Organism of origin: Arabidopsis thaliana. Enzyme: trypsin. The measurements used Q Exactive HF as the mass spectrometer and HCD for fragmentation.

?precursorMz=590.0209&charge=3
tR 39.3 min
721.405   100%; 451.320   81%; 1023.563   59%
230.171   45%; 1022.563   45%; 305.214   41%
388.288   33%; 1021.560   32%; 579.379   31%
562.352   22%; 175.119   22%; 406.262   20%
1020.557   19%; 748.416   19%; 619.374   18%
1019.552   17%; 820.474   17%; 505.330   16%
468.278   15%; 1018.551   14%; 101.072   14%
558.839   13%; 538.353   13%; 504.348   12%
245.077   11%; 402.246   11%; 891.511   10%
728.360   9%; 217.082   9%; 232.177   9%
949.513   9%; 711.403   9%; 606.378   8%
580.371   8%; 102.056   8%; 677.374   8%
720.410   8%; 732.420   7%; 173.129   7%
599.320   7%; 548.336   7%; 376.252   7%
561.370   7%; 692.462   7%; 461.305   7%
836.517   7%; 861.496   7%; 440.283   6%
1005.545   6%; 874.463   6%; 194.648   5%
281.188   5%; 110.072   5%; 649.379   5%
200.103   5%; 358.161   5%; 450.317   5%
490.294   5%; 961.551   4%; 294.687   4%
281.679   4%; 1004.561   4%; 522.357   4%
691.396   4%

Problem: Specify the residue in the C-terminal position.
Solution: K, lysine.

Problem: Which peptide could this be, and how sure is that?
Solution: AK[+304.2071]DELAGSIQK[+304.2071]
P(correct): 0.99

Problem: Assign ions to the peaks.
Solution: 451.320 y1+, 579.379 y2+, 692.462 y3+, 836.517 y5+, 504.348 b2+, 619.374 b3+, 748.416 b4+, 861.496 b5+, 561.370 y2-H2O+, 562.352 y2-NH3+, 281.679 y2-NH3++, 358.161 int. DEL, 101.072 Imm-Q, 102.056 Imm-E, 305.214 tag ion

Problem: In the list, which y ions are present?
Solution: y1, y2, y3 and y5.